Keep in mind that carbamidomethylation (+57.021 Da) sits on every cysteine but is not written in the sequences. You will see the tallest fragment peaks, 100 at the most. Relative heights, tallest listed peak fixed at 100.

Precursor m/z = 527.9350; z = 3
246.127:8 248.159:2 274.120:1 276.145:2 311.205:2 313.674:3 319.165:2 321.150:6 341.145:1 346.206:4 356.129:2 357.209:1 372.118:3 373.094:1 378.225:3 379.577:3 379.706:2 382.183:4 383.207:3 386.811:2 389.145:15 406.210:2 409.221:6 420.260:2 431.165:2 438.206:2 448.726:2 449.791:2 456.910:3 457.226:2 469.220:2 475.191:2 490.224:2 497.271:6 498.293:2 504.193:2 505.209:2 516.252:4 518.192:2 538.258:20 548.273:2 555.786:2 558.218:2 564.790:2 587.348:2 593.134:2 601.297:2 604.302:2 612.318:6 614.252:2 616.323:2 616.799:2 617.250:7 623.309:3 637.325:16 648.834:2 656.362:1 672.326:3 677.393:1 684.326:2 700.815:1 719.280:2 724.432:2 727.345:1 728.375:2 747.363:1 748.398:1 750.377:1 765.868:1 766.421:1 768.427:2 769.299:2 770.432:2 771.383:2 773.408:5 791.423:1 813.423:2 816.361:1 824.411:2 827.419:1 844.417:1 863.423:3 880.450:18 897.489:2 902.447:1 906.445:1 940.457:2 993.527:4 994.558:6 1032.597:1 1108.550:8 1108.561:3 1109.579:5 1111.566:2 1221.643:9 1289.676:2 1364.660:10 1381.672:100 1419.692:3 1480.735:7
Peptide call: TVCLDLDKVEAYR, 99%
Modified residues: only the fixed ones; Formula: C68H112N18O23S; Precursor error: -2.3 ppm; Share of listed intensity explained: 57%; Bond coverage: 9 of 12; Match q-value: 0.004; Protein match: Desmoplakin (Dsp, F1LMV6); Taxon: Rattus norvegicus; Precursor neutral mass: 1580.783 Da; Peptide ends: one end was not made by the enzyme; Residues whose order the peaks leave open: D7-K8, A11-R13
Peak annotations: CL-CO internal = 246.127; CL internal = 274.120; y5(2+) = 319.165; y2-NH3 = 321.150; LDK internal = 357.209; CLD internal = 389.145; y3 = 409.221; LDLD internal = 457.226; y8(2+) = 497.271; y4 = 538.258; y5 = 637.325; b6-H2O = 684.326; y6-NH3 = 748.398; y7-NH3 = 863.423; y7 = 880.450; y8 = 993.527; y9 = 1108.561; y10 = 1221.643; y11-NH3 = 1364.660; y11 = 1381.672; y12 = 1480.735

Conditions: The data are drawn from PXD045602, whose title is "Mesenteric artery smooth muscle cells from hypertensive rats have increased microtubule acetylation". The sample was taken from Rattus norvegicus. The sample: material: mesenteric artery; extract: anti-acetylated tubulin immunoprecipitation, trypsin and Glu-C digest. Digestion of the proteins employed trypsin. The data come from timsTOF Pro. The peak lists were processed by MaxQuant, which moves fragments of known charge to their 1+ m/z.